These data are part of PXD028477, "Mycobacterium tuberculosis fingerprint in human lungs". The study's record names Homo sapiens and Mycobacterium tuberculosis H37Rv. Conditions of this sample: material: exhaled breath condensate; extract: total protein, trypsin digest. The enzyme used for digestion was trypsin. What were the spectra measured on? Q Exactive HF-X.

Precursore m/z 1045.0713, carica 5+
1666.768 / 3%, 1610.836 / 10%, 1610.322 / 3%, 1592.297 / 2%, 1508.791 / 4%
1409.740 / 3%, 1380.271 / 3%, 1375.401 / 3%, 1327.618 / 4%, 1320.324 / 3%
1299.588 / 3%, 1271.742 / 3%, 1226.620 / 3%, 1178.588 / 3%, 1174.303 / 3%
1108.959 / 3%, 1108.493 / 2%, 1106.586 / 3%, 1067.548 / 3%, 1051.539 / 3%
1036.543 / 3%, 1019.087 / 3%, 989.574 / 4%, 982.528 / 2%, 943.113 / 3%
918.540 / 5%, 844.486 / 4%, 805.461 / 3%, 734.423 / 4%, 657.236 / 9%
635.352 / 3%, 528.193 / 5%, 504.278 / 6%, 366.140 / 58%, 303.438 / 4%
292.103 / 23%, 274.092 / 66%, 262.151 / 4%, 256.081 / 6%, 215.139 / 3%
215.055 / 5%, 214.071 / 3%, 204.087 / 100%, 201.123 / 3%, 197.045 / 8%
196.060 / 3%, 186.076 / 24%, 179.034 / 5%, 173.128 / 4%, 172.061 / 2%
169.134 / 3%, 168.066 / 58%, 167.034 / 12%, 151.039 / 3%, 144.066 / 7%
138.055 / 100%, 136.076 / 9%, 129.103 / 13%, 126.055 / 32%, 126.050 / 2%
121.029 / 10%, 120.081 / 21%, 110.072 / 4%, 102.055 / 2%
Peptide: VVHAVEVALATFNAESN[Glycan:HexNAc4Hex5NeuAc2]GSYLQLVEISR (confidence 90%)
Elemental formula: C218H350N42O104
Calculated mass: 5220.3390 Da
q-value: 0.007
From protein: Alpha-2-HS-glycoprotein (AHSG, P12763)
Residues: 160-187
Organism: Bos taurus
Observed mass: 5220.320 Da
Stretches of unproven order: H3-E6, T11-L21, Q22-V24, E25-I26, S27-R28
Peak identities:
204.087,HexNAc oxonium
138.055,HexNAc fragment oxonium
274.092,NeuAc-H2O oxonium
168.066,HexNAc-2H2O oxonium
366.140,HexHexNAc oxonium
186.076,HexNAc-H2O oxonium
292.103,NeuAc oxonium
120.081,imm. F
1610.836,Y1++ isotope
136.076,imm. Y
657.236,HexHexNAcNeuAc oxonium
144.066,HexNAc fragment oxonium
504.278,y4+
528.193,Hex2HexNAc oxonium
918.540,b9+
989.574,b10+
173.128,internal IS-CO
1508.791,Y0++
110.072,imm. H
844.486,y7+
262.151,y2+
734.423,b7+
805.461,b8+
201.123,internal IS
635.352,b6+
1610.322,Y1++
1409.740,y26++
1106.586,y20++
102.055,imm. E